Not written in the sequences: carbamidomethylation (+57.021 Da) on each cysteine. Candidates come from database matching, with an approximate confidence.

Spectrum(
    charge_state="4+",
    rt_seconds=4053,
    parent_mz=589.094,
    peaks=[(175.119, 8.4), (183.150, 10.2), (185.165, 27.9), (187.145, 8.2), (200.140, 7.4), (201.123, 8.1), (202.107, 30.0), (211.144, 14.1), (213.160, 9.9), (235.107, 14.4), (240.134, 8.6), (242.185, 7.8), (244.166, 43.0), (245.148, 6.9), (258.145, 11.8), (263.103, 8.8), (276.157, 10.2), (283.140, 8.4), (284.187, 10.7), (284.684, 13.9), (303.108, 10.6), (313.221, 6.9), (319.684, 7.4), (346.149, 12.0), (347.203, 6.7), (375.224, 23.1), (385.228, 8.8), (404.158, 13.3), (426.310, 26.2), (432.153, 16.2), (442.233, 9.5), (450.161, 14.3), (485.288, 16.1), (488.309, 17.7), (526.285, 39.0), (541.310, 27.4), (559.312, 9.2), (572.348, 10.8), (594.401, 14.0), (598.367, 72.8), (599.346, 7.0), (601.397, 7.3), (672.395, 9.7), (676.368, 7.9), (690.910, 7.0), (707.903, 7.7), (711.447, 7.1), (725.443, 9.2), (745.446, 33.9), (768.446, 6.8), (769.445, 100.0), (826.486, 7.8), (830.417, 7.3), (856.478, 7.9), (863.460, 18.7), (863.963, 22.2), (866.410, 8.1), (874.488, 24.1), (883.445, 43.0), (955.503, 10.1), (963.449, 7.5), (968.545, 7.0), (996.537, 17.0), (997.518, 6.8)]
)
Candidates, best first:
  ALKIPAMTIAKNAGVEGSLIVEK (firm, 99%)
Elemental formula: C105H185N27O31S; Calculated mass: 2352.3451 Da; Share of listed intensity explained: 22%; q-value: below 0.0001; Source protein: 60 kDa heat shock protein, mitochondrial (Hspd1, P63038); Position in protein: 471-493; Measured neutral mass: 2352.347 Da; Order taken from the database: A1-K3, P5-A6, K11-G14, G17-S18, E22-K23
Matched peaks: 745.446 (y7) | 426.310 (b4) | 874.488 (y8) | 375.224 (y3) | 488.309 (y4) | 594.401 (b6) | 258.145 (y2-H2O) | 276.157 (y2) | 672.395 (y13++) | 725.443 (b7) | 856.478 (y8-H2O) | 826.486 (b8) | 707.903 (y14++) | 601.397 (y5) | 690.910 (b14++) | 313.221 (b3)

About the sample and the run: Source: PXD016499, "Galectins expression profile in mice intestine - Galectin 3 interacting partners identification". The sample was taken from Mus musculus. Experimental condition: strain: C57BL/6; material: jejunum enterocytes. The protease here was trypsin. Dissociation method: HCD.